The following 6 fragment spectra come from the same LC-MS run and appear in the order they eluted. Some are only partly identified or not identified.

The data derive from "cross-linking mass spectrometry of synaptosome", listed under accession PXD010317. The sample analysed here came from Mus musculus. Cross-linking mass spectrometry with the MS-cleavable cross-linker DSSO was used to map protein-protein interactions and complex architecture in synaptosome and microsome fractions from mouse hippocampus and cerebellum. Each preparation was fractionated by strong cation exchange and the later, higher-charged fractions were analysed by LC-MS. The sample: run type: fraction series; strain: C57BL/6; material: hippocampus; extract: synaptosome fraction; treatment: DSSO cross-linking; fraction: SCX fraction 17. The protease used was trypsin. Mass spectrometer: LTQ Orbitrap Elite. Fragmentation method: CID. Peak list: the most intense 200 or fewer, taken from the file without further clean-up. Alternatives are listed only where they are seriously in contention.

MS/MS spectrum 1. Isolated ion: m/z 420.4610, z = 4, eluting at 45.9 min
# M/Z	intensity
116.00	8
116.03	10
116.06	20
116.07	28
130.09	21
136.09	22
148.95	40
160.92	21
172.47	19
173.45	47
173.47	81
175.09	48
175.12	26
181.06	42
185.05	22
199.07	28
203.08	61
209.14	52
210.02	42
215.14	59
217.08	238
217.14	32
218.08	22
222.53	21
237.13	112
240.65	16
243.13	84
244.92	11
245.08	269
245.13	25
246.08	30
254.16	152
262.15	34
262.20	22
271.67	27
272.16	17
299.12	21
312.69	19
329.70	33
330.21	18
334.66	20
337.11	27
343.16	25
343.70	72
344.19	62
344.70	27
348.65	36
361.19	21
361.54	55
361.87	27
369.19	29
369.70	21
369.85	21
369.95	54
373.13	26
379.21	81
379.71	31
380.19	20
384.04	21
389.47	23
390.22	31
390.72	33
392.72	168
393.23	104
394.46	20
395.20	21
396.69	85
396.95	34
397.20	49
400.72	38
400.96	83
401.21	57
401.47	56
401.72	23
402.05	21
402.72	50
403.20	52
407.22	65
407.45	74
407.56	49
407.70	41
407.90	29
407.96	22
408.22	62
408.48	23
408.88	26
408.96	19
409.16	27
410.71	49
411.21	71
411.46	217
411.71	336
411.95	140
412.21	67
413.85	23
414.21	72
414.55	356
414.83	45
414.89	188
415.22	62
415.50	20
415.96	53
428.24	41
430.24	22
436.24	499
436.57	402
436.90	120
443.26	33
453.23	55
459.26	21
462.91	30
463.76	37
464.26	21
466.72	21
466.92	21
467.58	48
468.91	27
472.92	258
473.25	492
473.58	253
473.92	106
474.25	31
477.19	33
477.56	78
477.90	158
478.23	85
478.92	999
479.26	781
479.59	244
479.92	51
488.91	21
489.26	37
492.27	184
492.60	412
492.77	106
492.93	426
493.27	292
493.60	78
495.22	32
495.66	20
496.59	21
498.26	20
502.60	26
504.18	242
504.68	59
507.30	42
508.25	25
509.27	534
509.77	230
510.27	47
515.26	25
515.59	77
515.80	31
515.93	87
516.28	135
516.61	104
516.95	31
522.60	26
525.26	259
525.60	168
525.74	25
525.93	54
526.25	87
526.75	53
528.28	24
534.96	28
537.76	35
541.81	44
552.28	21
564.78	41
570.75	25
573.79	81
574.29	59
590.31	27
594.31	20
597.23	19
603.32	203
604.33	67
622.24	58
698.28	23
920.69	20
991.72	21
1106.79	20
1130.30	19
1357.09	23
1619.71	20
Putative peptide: DEQSHVGAAPALRGS[Formyl]R
Reliability: favoured, 70%
Alternative assignments: something unlisted (outside chance, 30%)
Peaks accounted for: 175.12 y1; 217.08 a2; 218.08 a2 iso1; 243.13 y4-H2O++; 245.08 b2; 246.08 b2 iso1; 262.15 y7+++; 299.12 b5++; 348.65 b6++; 361.54 y11+++; 361.87 y11+++ iso1; 373.13 b3; 392.72 y7++; 393.23 y7++ iso1; 415.96 parent-H2O++++; 428.24 y8++; 436.24 y13+++; 436.57 y13+++ iso1; 436.90 y13+++ iso2; 463.76 y9++; 478.92 y14+++; 479.26 y14+++ iso1; 479.59 y14+++ iso2; 479.92 y14+++ iso3; 492.27 y10++; 492.77 y10++ iso1; 541.81 y11++; 597.23 b5

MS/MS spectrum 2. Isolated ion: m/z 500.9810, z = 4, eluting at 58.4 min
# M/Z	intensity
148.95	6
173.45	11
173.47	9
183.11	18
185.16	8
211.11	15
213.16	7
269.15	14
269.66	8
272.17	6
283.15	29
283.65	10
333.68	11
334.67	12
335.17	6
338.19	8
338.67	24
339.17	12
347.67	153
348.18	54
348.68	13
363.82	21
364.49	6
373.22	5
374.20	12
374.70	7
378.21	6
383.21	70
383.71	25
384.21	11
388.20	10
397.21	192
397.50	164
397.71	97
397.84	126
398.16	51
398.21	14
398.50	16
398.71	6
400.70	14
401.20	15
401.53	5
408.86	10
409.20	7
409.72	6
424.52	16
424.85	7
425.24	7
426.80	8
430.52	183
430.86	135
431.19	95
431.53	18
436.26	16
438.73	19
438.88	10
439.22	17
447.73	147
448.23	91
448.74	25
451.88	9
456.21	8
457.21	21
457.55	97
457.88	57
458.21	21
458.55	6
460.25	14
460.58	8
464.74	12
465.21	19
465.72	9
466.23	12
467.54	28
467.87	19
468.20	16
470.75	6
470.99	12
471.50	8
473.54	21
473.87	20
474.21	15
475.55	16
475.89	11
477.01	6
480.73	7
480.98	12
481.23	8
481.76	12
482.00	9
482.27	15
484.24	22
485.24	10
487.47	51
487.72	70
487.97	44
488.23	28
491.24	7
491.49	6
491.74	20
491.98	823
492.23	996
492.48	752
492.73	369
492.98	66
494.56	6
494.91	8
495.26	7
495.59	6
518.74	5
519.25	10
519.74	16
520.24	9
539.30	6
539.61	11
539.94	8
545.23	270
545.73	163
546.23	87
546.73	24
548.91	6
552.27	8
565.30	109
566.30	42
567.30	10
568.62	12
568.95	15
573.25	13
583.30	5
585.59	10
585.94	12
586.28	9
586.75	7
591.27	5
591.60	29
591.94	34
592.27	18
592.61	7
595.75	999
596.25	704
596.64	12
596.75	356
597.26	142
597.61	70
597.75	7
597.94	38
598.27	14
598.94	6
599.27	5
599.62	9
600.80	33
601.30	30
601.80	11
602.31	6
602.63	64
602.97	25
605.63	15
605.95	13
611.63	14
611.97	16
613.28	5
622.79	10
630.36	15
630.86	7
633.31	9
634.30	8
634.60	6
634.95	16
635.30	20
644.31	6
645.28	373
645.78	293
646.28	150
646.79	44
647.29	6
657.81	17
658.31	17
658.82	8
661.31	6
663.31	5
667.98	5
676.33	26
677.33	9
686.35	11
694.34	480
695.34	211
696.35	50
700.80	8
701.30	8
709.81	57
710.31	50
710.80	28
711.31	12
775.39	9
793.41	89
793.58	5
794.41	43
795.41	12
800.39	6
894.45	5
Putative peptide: EVKPEEVTC[Carbamidomethyl]S[Formyl]EHC[Carbamidomethyl]LQK
Reliability: outside chance, 35%
Alternative assignments: something unlisted (favoured, 65%)
Peaks accounted for: 211.11 b2-H2O; 283.15 b5-H2O++; 283.65 b5-H2O++ iso1; 347.67 b6-H2O++; 348.18 b6-H2O++ iso1; 348.68 b6-H2O++ iso2; 363.82 y8+++; 397.21 b7-H2O++; 397.50 y9+++; 397.71 b7-H2O++ iso1; 397.84 y9+++ iso1; 398.21 b7-H2O++ iso2; 430.52 y10+++; 430.86 y10+++ iso1; 431.19 y10+++ iso2; 431.53 y10+++ iso3; 436.26 b4-H2O; 447.73 b8-H2O++; 448.23 b8-H2O++ iso1; 448.74 b8-H2O++ iso2; 456.21 y7-H2O++; 465.21 y7++; 473.54 y11+++; 473.87 y11+++ iso1; 474.21 y11+++ iso2; 484.24 int KPEE; 485.24 int KPEE iso1; 545.23 y8++; 545.73 y8++ iso1; 546.23 y8++ iso2; 546.73 y8++ iso3; 548.91 y13+++; 565.30 b5-H2O; 566.30 b5-H2O iso1; 567.30 b5-H2O iso2; 586.75 y9-H2O++; 591.60 y14+++; 591.94 y14+++ iso1; 592.27 y14+++ iso2; 595.75 y9++; 596.25 y9++ iso1; 596.75 y9++ iso2; 645.28 y10++; 645.78 y10++ iso1; 646.28 y10++ iso2; 646.79 y10++ iso3; 694.34 b6-H2O; 695.34 b6-H2O iso1; 696.35 b6-H2O iso2; 700.80 y11-H2O++; 701.30 y11-H2O++ iso1; 709.81 y11++; 710.31 y11++ iso1; 710.80 y11++ iso2; 711.31 y11++ iso3; 793.41 b7-H2O; 794.41 b7-H2O iso1; 795.41 b7-H2O iso2; 894.45 b8-H2O

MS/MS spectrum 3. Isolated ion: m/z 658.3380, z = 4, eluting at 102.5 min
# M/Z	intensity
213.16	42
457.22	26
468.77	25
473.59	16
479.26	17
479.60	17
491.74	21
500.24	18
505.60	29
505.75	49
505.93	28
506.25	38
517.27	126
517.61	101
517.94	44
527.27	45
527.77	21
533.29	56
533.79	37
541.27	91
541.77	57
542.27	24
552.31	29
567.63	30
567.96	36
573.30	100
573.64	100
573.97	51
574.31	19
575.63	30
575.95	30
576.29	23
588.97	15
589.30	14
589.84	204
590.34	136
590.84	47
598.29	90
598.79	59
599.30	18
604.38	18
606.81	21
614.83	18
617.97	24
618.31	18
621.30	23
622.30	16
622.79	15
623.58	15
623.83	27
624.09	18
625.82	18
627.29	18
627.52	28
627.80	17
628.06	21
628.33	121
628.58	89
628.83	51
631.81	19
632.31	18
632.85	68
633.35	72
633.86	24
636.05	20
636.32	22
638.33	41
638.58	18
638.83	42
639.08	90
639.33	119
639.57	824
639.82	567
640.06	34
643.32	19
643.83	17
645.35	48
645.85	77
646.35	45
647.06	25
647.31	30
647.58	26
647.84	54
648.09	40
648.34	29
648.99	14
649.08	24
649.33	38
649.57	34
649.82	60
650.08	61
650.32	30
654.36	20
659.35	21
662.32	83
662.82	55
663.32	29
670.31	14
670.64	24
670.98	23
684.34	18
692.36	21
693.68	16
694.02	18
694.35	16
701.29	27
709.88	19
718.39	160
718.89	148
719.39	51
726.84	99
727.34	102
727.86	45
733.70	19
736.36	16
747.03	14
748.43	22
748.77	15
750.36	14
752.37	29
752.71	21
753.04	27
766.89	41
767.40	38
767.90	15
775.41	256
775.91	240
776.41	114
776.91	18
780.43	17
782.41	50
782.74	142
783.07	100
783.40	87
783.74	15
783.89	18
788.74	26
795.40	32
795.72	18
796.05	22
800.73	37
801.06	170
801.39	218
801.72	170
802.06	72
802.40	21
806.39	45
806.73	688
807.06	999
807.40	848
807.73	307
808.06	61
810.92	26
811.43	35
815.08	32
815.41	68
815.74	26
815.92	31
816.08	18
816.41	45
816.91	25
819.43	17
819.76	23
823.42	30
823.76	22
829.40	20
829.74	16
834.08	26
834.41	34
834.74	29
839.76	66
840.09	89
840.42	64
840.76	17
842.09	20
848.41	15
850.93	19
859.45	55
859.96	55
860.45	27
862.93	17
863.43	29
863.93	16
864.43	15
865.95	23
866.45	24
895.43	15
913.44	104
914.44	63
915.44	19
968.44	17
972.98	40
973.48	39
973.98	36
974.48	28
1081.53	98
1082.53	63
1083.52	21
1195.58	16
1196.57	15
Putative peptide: IVYGHLDDPANQEIERGK[Carbamyl]TYLR
Reliability: probable, 90%
Alternative assignments: none
Monoisotopic mass: 2629.3249 Da
Intensity explained: 54%
Backbone bonds with an ion: 13 of 21
Peaks accounted for: 213.16 b2; 457.22 b8++; 468.77 y7++; 479.26 y11+++; 479.60 y11+++ iso1; 505.75 b9++; 506.25 b9++ iso1; 517.27 y12+++; 517.61 y12+++ iso1; 517.94 y12+++ iso2; 533.29 y8++; 533.79 y8++ iso1; 541.27 b10++; 541.77 b10++ iso1; 542.27 b10++ iso2; 552.31 y4; 573.30 y14+++; 573.64 y14+++ iso1; 573.97 y14+++ iso2; 574.31 y14+++ iso3; 589.84 y9++; 590.34 y9++ iso1; 590.84 y9++ iso2; 598.29 b11++; 598.79 b11++ iso1; 599.30 b11++ iso2; 645.35 y10-H2O++; 654.36 y10++; 662.32 b12++; 662.82 b12++ iso1; 663.32 b12++ iso2; 693.68 b18+++; 694.02 b18+++ iso1; 694.35 b18+++ iso2; 709.88 y11-NH3++; 718.39 y11++; 718.89 y11++ iso1; 719.39 y11++ iso2; 726.84 b13++; 727.34 b13++ iso1; 752.37 y19+++; 752.71 y19+++ iso1; 753.04 y19+++ iso2; 766.89 y12-NH3++; 767.40 y12-NH3++ iso1; 767.90 y12-NH3++ iso2; 775.41 y12++; 775.91 y12++ iso1; 776.41 y12++ iso2; 776.91 y12++ iso3; 780.43 y6; 806.73 y20+++; 807.06 y20+++ iso1; 807.40 y20+++ iso2; 807.73 y20+++ iso3; 810.92 y13++; 811.43 y13++ iso1; 839.76 y21+++; 840.09 y21+++ iso1; 840.42 y21+++ iso2; 840.76 y21+++ iso3; 850.93 y14-NH3++; 859.45 y14++; 859.96 y14++ iso1; 860.45 y14++ iso2; 895.43 b8-H2O; 913.44 b8; 914.44 b8 iso1; 1081.53 b10; 1082.53 b10 iso1; 1083.52 b10 iso2; 1195.58 b11

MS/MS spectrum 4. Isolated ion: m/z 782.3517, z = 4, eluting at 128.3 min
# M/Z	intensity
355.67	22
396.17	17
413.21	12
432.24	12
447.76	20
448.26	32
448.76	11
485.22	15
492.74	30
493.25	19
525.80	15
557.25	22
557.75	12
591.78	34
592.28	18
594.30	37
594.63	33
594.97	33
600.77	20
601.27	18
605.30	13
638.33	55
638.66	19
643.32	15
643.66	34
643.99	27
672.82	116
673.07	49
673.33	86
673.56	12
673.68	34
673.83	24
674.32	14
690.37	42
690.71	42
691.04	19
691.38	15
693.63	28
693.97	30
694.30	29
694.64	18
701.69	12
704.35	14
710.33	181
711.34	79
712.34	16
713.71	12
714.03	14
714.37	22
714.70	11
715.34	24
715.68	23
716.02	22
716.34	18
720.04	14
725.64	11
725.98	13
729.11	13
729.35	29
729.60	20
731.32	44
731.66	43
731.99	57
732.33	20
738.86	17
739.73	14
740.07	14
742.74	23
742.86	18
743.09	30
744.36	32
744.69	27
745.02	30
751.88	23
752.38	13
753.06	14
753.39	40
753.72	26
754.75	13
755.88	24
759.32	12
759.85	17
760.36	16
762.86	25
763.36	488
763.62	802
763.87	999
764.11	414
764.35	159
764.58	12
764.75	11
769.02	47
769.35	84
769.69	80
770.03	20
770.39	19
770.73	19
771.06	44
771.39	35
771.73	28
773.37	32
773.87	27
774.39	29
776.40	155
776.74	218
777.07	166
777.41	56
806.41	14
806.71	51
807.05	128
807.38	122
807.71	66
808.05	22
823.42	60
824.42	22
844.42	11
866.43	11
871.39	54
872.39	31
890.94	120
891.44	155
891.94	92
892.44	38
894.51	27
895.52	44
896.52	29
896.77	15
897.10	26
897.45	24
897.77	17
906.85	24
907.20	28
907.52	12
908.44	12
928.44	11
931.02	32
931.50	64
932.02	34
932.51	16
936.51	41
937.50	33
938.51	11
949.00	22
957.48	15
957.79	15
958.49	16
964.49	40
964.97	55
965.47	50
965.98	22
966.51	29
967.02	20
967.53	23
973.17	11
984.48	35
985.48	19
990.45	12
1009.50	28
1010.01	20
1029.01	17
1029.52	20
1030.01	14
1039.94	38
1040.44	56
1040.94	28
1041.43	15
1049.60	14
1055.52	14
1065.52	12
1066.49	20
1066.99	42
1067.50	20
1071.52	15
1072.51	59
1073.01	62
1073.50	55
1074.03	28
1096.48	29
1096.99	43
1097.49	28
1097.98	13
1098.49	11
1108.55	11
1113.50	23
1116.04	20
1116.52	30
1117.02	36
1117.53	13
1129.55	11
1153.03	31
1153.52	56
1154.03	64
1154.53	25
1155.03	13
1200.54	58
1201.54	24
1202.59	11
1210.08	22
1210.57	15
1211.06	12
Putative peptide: unidentified

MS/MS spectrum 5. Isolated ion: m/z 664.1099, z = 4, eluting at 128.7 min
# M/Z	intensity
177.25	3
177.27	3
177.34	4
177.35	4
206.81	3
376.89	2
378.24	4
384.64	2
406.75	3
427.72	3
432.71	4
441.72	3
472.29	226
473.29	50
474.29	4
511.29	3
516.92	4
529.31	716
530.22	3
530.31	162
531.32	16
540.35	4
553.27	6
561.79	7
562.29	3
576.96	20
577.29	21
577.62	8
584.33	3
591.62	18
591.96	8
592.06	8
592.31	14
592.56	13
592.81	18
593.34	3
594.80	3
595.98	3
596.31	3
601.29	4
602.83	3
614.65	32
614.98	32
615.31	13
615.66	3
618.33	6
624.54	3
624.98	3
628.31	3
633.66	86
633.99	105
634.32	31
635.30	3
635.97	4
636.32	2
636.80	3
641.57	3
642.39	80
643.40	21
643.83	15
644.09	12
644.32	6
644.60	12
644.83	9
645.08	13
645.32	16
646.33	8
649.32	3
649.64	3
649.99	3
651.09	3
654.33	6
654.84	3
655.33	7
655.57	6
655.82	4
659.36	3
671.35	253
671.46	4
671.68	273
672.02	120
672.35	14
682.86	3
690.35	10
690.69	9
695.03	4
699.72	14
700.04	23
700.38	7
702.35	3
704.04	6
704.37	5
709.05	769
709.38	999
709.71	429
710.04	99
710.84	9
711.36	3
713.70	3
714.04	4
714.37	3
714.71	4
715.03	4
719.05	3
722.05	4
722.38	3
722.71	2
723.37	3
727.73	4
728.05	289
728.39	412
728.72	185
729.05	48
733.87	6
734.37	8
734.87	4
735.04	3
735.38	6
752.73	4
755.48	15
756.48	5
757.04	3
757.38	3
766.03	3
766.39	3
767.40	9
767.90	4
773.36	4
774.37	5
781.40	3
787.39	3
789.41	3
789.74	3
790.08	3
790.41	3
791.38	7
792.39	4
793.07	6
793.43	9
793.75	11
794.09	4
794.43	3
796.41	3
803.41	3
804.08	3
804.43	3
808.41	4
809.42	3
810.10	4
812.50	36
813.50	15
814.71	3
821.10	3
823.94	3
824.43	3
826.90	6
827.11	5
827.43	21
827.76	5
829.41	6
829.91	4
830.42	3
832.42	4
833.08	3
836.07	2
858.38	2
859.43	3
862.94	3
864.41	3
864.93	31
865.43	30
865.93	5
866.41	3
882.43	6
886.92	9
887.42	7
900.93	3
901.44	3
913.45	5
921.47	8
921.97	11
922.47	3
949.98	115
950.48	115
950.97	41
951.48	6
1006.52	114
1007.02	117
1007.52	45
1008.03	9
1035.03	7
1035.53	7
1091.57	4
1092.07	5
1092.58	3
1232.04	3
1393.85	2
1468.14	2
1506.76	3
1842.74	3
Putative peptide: PEPSVHC[Carbamidomethyl]ARPEGGAVLALGLLGPVTR
Reliability: probable, 90%
Alternative assignments: none
Monoisotopic mass: 2652.4170 Da
Intensity explained: 89%
Backbone bonds with an ion: 10 of 25
Specificity: one end was not made by the enzyme
Peaks accounted for: 378.24 y7++; 406.75 y8++; 472.29 y4; 473.29 y4 iso1; 474.29 y4 iso2; 511.29 y5-H2O; 529.31 y5; 530.31 y5 iso1; 531.32 y5 iso2; 553.27 b16+++; 576.96 b17+++; 577.29 b17+++ iso1; 577.62 b17+++ iso2; 614.65 b18+++; 614.98 b18+++ iso1; 633.66 b19+++; 633.99 b19+++ iso1; 634.32 b19+++ iso2; 642.39 y6; 643.40 y6 iso1; 671.35 b20+++; 671.68 b20+++ iso1; 672.02 b20+++ iso2; 709.05 b21+++; 709.38 b21+++ iso1; 709.71 b21+++ iso2; 710.04 b21+++ iso3; 728.05 b22+++; 728.39 b22+++ iso1; 728.72 b22+++ iso2; 729.05 b22+++ iso3; 755.48 y7; 756.48 y7 iso1; 793.43 b24+++; 812.50 y8; 813.50 y8 iso1; 827.11 b25+++; 829.41 b16++; 829.91 b16++ iso1; 864.93 b17++; 865.43 b17++ iso1; 865.93 b17++ iso2; 921.47 b18++; 921.97 b18++ iso1; 922.47 b18++ iso2; 949.98 b19++; 950.48 b19++ iso1; 950.97 b19++ iso2; 951.48 b19++ iso3; 1006.52 b20++; 1007.02 b20++ iso1; 1007.52 b20++ iso2; 1008.03 b20++ iso3; 1091.57 b22++; 1092.07 b22++ iso1; 1393.85 y15

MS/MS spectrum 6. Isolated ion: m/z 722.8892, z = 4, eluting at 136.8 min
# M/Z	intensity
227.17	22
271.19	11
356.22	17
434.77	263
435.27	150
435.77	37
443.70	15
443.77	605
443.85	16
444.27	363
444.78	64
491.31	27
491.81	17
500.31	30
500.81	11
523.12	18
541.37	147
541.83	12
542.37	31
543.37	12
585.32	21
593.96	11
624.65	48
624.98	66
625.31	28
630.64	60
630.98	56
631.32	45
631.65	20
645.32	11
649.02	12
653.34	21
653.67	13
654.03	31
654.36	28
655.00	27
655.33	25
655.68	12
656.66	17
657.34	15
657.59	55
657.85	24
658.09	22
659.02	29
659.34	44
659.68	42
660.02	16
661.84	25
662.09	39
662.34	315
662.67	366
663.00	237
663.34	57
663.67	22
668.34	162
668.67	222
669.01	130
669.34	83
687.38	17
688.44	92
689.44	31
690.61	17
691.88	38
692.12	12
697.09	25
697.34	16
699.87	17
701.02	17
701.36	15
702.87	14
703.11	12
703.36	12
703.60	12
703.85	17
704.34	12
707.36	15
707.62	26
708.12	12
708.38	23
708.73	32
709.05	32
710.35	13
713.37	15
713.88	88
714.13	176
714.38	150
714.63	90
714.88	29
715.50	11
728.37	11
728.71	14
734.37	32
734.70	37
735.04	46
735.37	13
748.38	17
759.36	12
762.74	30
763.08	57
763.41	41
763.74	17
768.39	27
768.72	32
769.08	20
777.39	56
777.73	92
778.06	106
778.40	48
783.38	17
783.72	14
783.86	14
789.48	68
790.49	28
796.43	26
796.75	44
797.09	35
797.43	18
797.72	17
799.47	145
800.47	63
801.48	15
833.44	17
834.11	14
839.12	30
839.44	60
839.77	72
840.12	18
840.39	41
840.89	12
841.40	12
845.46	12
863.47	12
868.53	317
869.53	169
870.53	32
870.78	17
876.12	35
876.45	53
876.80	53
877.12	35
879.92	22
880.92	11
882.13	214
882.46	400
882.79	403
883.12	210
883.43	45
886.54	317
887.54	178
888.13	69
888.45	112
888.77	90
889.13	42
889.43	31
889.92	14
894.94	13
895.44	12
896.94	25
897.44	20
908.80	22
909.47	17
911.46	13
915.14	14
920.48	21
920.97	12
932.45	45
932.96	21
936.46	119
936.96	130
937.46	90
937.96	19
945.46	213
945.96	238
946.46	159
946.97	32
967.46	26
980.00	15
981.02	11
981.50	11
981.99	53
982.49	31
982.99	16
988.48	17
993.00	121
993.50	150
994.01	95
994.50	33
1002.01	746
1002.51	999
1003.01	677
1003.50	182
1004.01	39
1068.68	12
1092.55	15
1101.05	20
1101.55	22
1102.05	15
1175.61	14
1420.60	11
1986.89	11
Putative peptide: LIEQTYYPNHREMLTLPTFPVVVK
Reliability: probable, 90%
Alternative assignments: none
Monoisotopic mass: 2887.5306 Da
Intensity explained: 58%
Backbone bonds with an ion: 11 of 23
Specificity: one end was not made by the enzyme
Peaks accounted for: 227.17 b2; 271.19 y5++; 356.22 b3; 434.77 y8-H2O++; 435.27 y8-H2O++ iso1; 435.77 y8-H2O++ iso2; 443.77 y8++; 444.27 y8++ iso1; 444.78 y8++ iso2; 491.31 y9-H2O++; 491.81 y9-H2O++ iso1; 500.31 y9++; 500.81 y9++ iso1; 541.37 y5; 541.83 y10-H2O++; 542.37 y5 iso1; 543.37 y5 iso2; 585.32 b5; 630.64 b15+++; 630.98 b15+++ iso1; 631.32 b15+++ iso2; 631.65 b15+++ iso3; 668.34 b16+++; 668.67 b16+++ iso1; 669.01 b16+++ iso2; 669.34 b16+++ iso3; 688.44 y6; 689.44 y6 iso1; 714.38 y18+++; 734.37 b18+++; 734.70 b18+++ iso1; 735.04 b18+++ iso2; 735.37 b18+++ iso3; 748.38 b6; 789.48 y7; 790.49 y7 iso1; 868.53 y8-H2O; 869.53 y8-H2O iso1; 870.53 y8-H2O iso2; 886.54 y8; 887.54 y8 iso1; 888.13 y22+++; 894.94 b14++; 895.44 b14++ iso1; 911.46 b7; 936.46 b15-H2O++; 936.96 b15-H2O++ iso1; 937.46 b15-H2O++ iso2; 937.96 b15-H2O++ iso3; 945.46 b15++; 945.96 b15++ iso1; 946.46 b15++ iso2; 946.97 b15++ iso3; 993.00 b16-H2O++; 993.50 b16-H2O++ iso1; 994.01 b16-H2O++ iso2; 1002.01 b16++; 1002.51 b16++ iso1; 1003.01 b16++ iso2; 1003.50 b16++ iso3; 1092.55 b18-NH3++; 1101.05 b18++; 1101.55 b18++ iso1; 1102.05 b18++ iso2